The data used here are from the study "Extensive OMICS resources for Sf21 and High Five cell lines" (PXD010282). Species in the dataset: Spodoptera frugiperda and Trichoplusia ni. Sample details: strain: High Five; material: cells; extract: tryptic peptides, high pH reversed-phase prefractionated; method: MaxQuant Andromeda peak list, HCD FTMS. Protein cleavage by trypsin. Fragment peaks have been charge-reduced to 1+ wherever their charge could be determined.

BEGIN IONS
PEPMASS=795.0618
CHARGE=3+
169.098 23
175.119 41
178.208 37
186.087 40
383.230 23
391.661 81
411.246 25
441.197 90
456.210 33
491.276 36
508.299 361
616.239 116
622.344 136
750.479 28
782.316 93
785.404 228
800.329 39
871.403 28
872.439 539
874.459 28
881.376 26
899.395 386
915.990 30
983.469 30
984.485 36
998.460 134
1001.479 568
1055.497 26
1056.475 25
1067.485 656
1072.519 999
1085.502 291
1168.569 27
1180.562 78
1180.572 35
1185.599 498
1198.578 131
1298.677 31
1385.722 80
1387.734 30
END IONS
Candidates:
  TPEQC[Carbamidomethyl]PSVVSLLAESYNPHVR (confidence 95%)
Mods: carbamidomethylation on C5
Monoisotopic mass: 2382.1638 Da
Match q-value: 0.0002
Protein's organism: Spodoptera frugiperda
Order taken from the database: T1-Q4, P6-S7
Peak labels:
- y9, 1072.52
- b10-H2O, 1067.49
- y8, 1001.48
- y7, 872.44
- y10, 1185.60
- b8, 899.40
- y4, 508.30
- b10, 1085.50
- y6, 785.40
- y5, 622.34
- b9, 998.46
- b11, 1198.58
- b5, 616.24
- b7-H2O, 782.32
- y12, 1385.72
- b11-H2O, 1180.56
- y1, 175.12
- b7, 800.33
- y4-NH3, 491.28
- b4, 456.21
- y11, 1298.68
- y8-H2O, 983.47
- a8, 871.40
- y10-NH3, 1168.57
- b8-H2O, 881.38
- b19++, 1055.50
- y3, 411.25
- int. PSVV, 383.23